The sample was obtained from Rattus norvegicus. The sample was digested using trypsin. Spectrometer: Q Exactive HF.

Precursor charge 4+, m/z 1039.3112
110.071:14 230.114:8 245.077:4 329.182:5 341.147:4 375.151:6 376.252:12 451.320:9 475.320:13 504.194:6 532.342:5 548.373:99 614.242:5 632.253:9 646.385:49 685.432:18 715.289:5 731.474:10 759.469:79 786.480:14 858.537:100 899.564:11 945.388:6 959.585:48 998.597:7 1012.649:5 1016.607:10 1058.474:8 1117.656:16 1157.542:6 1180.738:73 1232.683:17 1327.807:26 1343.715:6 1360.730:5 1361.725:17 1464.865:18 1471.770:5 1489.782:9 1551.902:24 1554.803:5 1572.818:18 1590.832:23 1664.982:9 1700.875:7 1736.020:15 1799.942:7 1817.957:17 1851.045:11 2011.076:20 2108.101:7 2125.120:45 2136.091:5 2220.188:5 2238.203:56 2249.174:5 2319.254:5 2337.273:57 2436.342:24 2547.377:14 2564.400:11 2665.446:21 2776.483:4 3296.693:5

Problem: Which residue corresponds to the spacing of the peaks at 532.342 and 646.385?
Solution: For a gap of 114.043, the match is asparagine (N), with residue mass 114.043.

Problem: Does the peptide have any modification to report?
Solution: Yes. Modification list: a TMTpro tag on the N-terminus, carbamidomethylation on C19 and a TMTpro tag on K33.

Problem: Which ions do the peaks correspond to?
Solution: [(451.320, "y1 +K[+304.2071]"), (548.373, "y2 +P"), (685.432, "y3 +H"), (786.480, "y4 +T"), (899.564, "y5 +L"), (1012.649, "y6 +L"), (1180.738, "y8 +PA"), (1327.807, "y9 +F"), (1464.865, "y10 +H"), (1551.902, "y11 +S"), (1664.982, "y12 +L"), (1736.020, "y13 +A"), (1851.045, "y14 +D"), (2011.076, "y15 +C[+57.0215]"), (2125.120, "y16 +N"), (2238.203, "y17 +L"), (2337.273, "y18 +V"), (2436.342, "y19 +V"), (2564.400, "y20 +Q"), (2665.446, "y21 +T"), (3296.693, "y27"), (376.252, "b1 +[+304.2071]-A"), (475.320, "b2 +V"), (532.342, "b3 +G"), (646.385, "b4 +N"), (759.469, "b5 +I"), (858.537, "b6 +V"), (959.585, "b7 +T"), (1016.607, "b8 +G"), (1117.656, "b9 +T"), (1232.683, "b10 +D"), (1361.725, "b11 +E"), (1489.782, "b12 +Q"), (1590.832, "b13 +T"), (1817.957, "b15 +QV"), (2108.101, "y16-NH3"), (2220.188, "y17-H2O"), (2319.254, "y18-H2O"), (2547.377, "y20-NH3"), (2776.483, "y22-NH3"), (998.597, "b8-H2O"), (1343.715, "b11-H2O"), (1471.770, "b12-H2O"), (1572.818, "b13-H2O"), (1700.875, "b14-H2O"), (1799.942, "b15-H2O"), (731.474, "a5"), (230.114, "internal QT"), (245.077, "internal DE"), (329.182, "internal TQV"), (375.151, "internal TGTD"), (110.071, "imm H")]

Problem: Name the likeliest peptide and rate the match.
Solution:
- [+304.2071]-AVGNIVTGTDEQTQVVLNC[+57.0215]DALSHFPALLTHPK[+304.2071] | 99%